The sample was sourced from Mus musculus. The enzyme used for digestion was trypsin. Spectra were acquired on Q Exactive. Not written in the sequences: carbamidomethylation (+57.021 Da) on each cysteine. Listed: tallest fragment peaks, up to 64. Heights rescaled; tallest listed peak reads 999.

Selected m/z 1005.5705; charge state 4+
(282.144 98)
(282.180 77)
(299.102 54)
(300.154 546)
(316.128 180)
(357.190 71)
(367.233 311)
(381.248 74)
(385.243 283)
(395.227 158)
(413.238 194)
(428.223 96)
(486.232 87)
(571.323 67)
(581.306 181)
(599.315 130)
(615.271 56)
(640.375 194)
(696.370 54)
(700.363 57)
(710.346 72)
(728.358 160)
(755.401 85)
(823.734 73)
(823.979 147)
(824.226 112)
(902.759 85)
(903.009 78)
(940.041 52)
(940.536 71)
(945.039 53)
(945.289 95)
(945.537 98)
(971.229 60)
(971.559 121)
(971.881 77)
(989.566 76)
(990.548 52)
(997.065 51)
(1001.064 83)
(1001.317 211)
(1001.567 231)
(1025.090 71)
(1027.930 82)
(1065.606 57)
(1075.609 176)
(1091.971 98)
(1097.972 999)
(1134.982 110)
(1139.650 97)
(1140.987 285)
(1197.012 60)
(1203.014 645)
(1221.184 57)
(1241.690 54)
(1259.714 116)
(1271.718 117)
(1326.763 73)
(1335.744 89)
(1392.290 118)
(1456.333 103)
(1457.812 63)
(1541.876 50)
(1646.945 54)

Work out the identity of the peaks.
* 428.22 = y4
* 640.38 = y6
* 755.40 = y7
* 940.04 = y17²⁺
* 989.57 = y18²⁺
* 1025.09 = y19²⁺
* 1075.61 = y20²⁺
* 1139.65 = y21²⁺
* 1221.18 = y22²⁺
* 1271.72 = y23²⁺
* 1335.74 = y24²⁺
* 1392.29 = y25²⁺
* 1456.33 = y26²⁺
* 971.23 = y26³⁺
* 1027.93 = y28³⁺
* 1065.61 = y29³⁺
* 1097.97 = y30³⁺
* 1140.99 = y31³⁺
* 1203.01 = y32³⁺
* 1259.71 = y34³⁺
* 945.04 = y34⁴⁺
* 300.15 = b3
* 413.24 = b4
* 599.32 = b5
* 728.36 = b6
* 282.14 = b3-H2O
* 395.23 = b4-H2O
* 581.31 = b5-H2O
* 710.35 = b6-H2O
* 385.24 = a4
* 571.32 = a5
* 700.36 = a6
* 1001.06 = prec-H2O⁴⁺
* 1001.32 = prec-NH3⁴⁺
* 282.18 = int. PLA
* 316.13 = int. WE
* 357.19 = int. GIW
* 381.25 = int. PLAV
* 486.23 = int. GIWE
* 940.54 = y17²⁺+i
* 945.29 = y34⁴⁺+i
* 945.54 = y34⁴⁺+2i
* 971.56 = y26³⁺+i
* 1001.57 = prec-NH3⁴⁺+i

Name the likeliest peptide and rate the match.
ELGIWEPLAVKLQTYKTAVETAVLLLRIDDIVSGHK (0.99)